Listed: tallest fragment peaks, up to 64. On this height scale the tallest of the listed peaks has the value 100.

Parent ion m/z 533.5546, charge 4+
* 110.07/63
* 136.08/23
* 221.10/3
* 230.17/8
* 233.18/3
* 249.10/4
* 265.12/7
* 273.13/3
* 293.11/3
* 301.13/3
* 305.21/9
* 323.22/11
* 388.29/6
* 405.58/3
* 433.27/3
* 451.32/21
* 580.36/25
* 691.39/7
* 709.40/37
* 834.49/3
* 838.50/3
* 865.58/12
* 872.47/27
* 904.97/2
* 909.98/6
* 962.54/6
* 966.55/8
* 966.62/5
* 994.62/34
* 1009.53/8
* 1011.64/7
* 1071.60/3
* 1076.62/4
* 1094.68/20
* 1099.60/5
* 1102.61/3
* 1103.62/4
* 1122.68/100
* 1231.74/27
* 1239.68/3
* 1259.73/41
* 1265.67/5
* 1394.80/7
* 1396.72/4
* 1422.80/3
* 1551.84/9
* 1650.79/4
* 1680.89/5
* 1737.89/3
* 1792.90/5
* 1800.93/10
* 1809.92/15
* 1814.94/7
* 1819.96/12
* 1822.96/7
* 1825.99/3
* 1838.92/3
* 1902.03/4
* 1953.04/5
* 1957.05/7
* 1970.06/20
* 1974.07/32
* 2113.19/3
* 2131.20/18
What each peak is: 451.32 (y1 +K(tmtpro)); 580.36 (y2 +E); 709.40 (y3 +E); 872.47 (y4 +Y); 1009.53 (y5 +H); 433.27 (b1 +(tmtpro)-Q); 865.58 (b2 +K(tmtpro)); 994.62 (b3 +E); 1122.68 (b4 +Q); 1259.73 (b5 +H); 1422.80 (b6 +Y); 1551.84 (b7 +E); 1680.89 (b8 +E); 691.39 (y3-H2O); 966.62 (a3); 1094.68 (a4); 1231.74 (a5); 1394.80 (a6); 2131.20 (p); 265.12 (internal YE-CO); 273.13 (internal HY-CO); 293.11 (internal YE); 301.13 (internal HY); 110.07 (Imm-H); 136.08 (Imm-Y); 305.21 (tag ion)
Likeliest peptide: (tmtpro)-QK(tmtpro)EQHYEEK(tmtpro) (0.99)
Modified residues: a TMTpro tag on the N-terminus, a TMTpro tag on K2 and a TMTpro tag on K9 | Formula: C76[13C]21H154N18[15N]6O28 | Error: +0.1 ppm | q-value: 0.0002 | Source protein: Citron rho-interacting kinase (Cit, E9PSL7) | Species: Rattus norvegicus | Neutral mass: 2130.189 Da

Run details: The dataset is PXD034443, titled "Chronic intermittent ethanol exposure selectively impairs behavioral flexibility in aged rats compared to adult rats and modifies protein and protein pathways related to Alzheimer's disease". Biological source: Rattus norvegicus. Recorded for this sample: material: hippocampus; time: young adult (8 weeks old at start); tmt mix: ethanol gavage and water gavage rats; fraction: 1. The protease here was trypsin. Instrument = Q Exactive HF.